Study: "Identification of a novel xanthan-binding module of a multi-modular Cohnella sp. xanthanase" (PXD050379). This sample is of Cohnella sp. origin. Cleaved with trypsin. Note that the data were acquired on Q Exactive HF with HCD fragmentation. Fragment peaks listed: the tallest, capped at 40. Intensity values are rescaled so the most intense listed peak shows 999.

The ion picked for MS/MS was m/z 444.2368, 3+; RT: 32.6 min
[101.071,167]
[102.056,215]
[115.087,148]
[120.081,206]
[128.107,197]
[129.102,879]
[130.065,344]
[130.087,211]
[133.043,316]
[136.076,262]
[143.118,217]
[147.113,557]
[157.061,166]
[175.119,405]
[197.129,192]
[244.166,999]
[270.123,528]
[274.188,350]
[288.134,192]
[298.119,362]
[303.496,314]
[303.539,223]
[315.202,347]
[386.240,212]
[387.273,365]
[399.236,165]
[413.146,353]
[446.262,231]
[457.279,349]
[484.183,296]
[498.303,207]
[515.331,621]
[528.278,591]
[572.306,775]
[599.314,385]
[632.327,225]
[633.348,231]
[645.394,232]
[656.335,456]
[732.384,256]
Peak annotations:
  175.119 y1+
  274.188 y2+
  387.273 y3+
  515.331 y4+
  732.384 y6+
  399.236 b3+
  528.278 b4+
  599.314 b5+
  656.335 b6+
  498.303 y4-NH3+
  101.071 imm(Q)
  102.056 imm(E)
  133.043 imm(C(cam))
Call: RLEEAGC[Carbamidomethyl]QIVR, 65%; else RLEEAGC[Carbamidomethyl]QLVR, 30%
Neutral mass: 1329.689 Da